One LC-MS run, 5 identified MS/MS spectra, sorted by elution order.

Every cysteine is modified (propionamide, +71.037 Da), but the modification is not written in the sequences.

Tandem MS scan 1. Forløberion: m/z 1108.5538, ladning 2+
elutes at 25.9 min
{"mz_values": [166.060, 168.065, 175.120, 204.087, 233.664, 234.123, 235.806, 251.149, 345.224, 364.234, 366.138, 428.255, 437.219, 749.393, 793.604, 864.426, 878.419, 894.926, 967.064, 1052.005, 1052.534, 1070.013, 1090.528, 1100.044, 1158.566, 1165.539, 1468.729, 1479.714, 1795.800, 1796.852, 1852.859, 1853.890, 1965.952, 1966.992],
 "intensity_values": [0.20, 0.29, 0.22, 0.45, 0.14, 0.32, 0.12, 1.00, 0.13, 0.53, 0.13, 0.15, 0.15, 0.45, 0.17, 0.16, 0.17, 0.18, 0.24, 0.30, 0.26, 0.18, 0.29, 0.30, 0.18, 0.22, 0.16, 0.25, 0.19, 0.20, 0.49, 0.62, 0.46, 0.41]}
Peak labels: 175.120 -> y1+; 345.224 -> y3+; 749.393 -> y6+; 864.426 -> y7+; 1165.539 -> y10+; 1479.714 -> y13+; 1852.859 -> y17+; 1965.952 -> y18+; 1052.005 -> y19++; 251.149 -> b2+; 364.234 -> b3+; 1853.890 -> b17-H2O+; 1100.044 -> precursor-NH3++
Peptide: LHLGSTQNSLTEADFQELGR, probable

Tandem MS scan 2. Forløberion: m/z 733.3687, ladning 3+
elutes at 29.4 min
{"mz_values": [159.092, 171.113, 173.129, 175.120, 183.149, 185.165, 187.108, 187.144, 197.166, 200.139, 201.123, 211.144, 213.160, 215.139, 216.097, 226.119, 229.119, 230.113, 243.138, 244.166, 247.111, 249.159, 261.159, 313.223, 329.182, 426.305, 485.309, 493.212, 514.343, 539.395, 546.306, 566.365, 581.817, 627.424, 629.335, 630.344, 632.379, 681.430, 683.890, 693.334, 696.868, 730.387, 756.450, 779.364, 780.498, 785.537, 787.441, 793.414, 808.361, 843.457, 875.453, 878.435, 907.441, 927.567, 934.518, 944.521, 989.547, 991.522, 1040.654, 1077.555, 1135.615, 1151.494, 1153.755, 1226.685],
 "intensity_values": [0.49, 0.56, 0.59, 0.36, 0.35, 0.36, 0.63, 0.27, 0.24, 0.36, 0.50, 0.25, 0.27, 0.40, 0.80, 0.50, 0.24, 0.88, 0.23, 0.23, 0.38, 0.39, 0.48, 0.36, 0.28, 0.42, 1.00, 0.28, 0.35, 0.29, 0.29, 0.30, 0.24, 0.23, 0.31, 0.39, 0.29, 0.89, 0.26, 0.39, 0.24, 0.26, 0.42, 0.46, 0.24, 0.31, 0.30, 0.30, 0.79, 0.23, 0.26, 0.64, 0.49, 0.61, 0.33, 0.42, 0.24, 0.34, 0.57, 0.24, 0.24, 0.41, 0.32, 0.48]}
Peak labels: 175.120 -> y1+; 493.212 -> y4+; 247.111 -> y4++; 693.334 -> y6+; 808.361 -> y7+; 907.441 -> y8+; 1151.494 -> y10+; 787.441 -> b7+; 934.518 -> b8+; 581.817 -> b10++
Peptide: (pyro)-QHKPSIIFIDEVDSLCGSR, confident

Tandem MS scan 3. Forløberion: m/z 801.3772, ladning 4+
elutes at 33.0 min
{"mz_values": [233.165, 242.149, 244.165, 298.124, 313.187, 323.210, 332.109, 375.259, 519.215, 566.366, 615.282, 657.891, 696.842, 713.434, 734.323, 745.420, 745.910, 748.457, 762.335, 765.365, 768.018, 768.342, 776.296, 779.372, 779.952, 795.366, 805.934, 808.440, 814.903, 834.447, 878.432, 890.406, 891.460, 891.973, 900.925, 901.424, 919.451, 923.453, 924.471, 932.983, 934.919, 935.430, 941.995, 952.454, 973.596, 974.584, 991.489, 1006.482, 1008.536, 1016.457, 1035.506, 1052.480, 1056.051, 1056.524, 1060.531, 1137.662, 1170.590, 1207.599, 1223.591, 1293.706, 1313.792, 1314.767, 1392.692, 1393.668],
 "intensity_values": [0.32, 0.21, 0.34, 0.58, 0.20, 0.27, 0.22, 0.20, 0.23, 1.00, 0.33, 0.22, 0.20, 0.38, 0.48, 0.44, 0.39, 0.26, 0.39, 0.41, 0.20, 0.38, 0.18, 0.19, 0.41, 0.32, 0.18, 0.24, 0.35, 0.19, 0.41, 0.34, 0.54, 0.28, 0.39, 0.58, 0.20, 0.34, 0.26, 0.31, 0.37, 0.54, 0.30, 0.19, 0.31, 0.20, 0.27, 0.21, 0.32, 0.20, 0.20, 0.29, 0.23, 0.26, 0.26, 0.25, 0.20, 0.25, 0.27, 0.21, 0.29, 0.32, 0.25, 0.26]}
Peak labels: 1223.591 -> y10+; 1393.668 -> y12+; 934.919 -> y17++; 991.489 -> y18++; 615.282 -> b5+; 762.335 -> b6+; 890.406 -> b7+; 1392.692 -> y25-H2O++
Peptide: CPETLFQPSFIGMESAGIHETTYNSIMK, probable

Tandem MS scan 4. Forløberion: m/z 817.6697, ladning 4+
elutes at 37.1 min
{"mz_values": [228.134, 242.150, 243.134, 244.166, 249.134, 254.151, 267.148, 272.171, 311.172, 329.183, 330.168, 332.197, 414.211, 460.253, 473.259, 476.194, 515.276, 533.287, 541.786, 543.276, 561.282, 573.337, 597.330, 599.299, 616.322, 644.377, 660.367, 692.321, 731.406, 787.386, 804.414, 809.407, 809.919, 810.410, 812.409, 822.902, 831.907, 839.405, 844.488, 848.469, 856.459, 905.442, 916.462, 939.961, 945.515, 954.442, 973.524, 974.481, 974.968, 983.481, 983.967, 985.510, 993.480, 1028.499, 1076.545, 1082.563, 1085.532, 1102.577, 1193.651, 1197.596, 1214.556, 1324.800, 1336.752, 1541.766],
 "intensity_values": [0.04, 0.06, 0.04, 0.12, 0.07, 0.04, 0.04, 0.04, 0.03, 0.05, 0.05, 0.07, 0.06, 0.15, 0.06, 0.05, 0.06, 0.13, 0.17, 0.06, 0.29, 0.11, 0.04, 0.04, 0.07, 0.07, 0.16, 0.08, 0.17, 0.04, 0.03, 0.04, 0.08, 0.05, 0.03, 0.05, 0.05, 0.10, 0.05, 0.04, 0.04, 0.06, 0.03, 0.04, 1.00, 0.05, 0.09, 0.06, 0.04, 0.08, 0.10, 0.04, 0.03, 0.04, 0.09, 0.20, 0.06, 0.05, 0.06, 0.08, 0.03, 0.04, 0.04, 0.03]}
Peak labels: 244.166 -> y2+; 985.510 -> y8+; 1082.563 -> y9+; 541.786 -> y9++; 1197.596 -> y10+; 599.299 -> y10++; 242.150 -> b3+; 329.183 -> b4+; 939.961 -> y16-NH3++; 311.172 -> b4-H2O+
Peptide: GLASLEQLYLHFNQIETLDPESFQHLPK, probable

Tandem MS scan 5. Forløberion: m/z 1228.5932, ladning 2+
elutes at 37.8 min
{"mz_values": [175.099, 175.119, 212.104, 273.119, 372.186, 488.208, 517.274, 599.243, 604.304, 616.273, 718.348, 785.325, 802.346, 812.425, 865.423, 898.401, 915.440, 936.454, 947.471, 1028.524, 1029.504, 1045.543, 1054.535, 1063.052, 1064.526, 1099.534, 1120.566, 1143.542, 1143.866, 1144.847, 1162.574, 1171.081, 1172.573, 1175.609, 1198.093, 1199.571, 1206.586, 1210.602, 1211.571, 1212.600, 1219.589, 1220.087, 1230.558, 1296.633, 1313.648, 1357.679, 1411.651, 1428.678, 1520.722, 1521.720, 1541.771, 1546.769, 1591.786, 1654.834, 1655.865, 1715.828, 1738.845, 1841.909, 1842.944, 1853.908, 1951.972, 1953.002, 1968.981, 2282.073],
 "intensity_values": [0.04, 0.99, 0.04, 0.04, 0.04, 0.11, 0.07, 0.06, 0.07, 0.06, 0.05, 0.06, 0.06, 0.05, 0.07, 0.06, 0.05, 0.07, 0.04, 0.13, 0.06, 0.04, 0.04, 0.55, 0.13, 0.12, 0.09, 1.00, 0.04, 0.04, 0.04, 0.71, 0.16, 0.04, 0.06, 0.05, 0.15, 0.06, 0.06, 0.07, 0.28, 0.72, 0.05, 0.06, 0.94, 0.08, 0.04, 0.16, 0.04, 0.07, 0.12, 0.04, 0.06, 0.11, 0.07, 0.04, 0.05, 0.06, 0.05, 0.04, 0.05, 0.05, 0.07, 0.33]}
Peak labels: 175.119 -> y1+; 517.274 -> y5+; 604.304 -> y6+; 718.348 -> y7+; 865.423 -> y8+; 936.454 -> y9+; 1212.600 -> y11+; 1313.648 -> y12+; 1428.678 -> y13+; 1541.771 -> y14+; 1654.834 -> y15+; 1968.981 -> y17+; 1063.052 -> y18++; 1120.566 -> y19++; 1171.081 -> y20++; 488.208 -> b4+; 616.273 -> b5+; 802.346 -> b6+; 915.440 -> b7+; 1028.524 -> b8+; 1143.542 -> b9+; 1357.679 -> b11+; 1520.722 -> b12+; 1591.786 -> b13+; 1738.845 -> b14+; 2282.073 -> b20+; 273.119 -> y2-NH3+; 372.186 -> y3-NH3+; 1296.633 -> y12-NH3+; 1411.651 -> y13-NH3+; 1951.972 -> y17-NH3+; 1054.535 -> y18-NH3++; 1162.574 -> y20-NH3++; 599.243 -> b5-NH3+; 785.325 -> b6-NH3+; 898.401 -> b7-NH3+; 1219.589 -> precursor-H2O++; 1220.087 -> precursor-NH3++; 1521.720 -> b12+ 13C
Peptide: DTDRQWLIDTLYAFNSGAVDR, confident

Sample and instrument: This one is from Mus musculus. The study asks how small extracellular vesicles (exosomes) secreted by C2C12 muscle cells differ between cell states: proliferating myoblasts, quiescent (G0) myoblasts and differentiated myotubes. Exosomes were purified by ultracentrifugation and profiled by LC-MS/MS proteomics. Experimental condition: strain: C2C12A2 myoblast subclone; material: small extracellular vesicles (exosomes) from culture supernatant; extract: ultracentrifugation exosome pellet, SDS-PAGE in-gel trypsin digest. The protein sample was treated with trypsin for digestion. Fragmentation by HCD; spectra measured on Orbitrap Exploris 240.